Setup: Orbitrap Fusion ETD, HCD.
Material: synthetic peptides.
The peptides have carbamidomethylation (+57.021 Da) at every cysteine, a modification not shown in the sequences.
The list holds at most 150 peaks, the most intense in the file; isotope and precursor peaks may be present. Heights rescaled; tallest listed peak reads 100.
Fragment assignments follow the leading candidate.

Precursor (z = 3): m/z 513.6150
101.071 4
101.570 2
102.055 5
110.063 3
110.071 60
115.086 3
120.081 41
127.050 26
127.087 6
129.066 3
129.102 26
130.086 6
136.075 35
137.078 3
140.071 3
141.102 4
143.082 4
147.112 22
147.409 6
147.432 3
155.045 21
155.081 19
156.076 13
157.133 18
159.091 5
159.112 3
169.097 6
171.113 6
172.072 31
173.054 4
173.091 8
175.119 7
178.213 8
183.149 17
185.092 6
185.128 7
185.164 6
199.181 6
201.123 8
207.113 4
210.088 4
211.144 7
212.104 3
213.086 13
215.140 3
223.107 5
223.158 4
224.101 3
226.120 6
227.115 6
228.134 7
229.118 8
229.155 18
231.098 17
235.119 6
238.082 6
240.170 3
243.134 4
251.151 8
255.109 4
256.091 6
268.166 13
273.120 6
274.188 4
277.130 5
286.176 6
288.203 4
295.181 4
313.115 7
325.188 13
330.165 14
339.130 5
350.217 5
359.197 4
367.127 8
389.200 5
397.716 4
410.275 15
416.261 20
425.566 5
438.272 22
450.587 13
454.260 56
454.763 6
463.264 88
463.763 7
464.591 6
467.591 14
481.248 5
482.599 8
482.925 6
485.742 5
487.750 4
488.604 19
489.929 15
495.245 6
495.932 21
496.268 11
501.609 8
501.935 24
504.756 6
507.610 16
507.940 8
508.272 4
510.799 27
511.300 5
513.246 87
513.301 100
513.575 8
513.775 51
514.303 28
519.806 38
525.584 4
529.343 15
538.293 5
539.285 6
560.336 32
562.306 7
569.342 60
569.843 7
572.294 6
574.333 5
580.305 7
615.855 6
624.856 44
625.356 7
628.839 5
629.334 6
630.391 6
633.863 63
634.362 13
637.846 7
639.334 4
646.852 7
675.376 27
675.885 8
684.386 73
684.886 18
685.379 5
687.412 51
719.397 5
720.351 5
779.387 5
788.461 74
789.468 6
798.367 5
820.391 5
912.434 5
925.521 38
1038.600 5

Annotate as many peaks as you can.
288.20 y2
416.26 y3
529.34 y4
630.39 y5
687.41 y6
788.46 y7
925.52 y8
463.26 y8²⁺
1038.60 y9
519.81 y9²⁺
569.34 y10²⁺
633.86 y11²⁺
684.39 y12²⁺
172.07 b2
273.12 b3
454.26 y8-H2O²⁺
510.80 y9-H2O²⁺
560.34 y10-H2O²⁺
624.86 y11-H2O²⁺
675.38 y12-H2O²⁺
155.05 b2-NH3
255.11 b3-H2O
256.09 b3-NH3
507.61 precursor-H2O³⁺
201.12 int(EV-CO)
213.09 int(TE-H2O)
215.14 int(TL)
223.16 int(IH-CO)
229.12 int(EV)
231.10 int(TE)
251.15 int(IH)
330.17 int(TEV)
350.22 int(VIH)
101.07 Q immonium
102.06 E immonium
110.07 H immonium
454.76 y8-H2O²⁺ 13C
463.76 y8²⁺ 13C
507.94 precursor-H2O³⁺ 13C
508.27 precursor-H2O³⁺ 13C2
511.30 y9-H2O²⁺ 13C
569.84 y10²⁺ 13C
625.36 y11-H2O²⁺ 13C
634.36 y11²⁺ 13C
675.89 y12-H2O²⁺ 13C
684.89 y12²⁺ 13C
685.38 y12²⁺ 13C2
789.47 y7 13C

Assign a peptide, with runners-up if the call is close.
GNTEVIHTGTLQRL [0.99]

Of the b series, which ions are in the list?
b2 and b3.

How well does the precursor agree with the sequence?
theoretical_mz=513.6144; error=+1.2 ppm.

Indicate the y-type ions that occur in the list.
y2, y3, y4, y5, y6, y7, y8, y9, y10, y11 and y12.

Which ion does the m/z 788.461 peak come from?
m/z 788.461 corresponds to y7, i.e. the last 7 residues (TGTLQRL), charge 1+.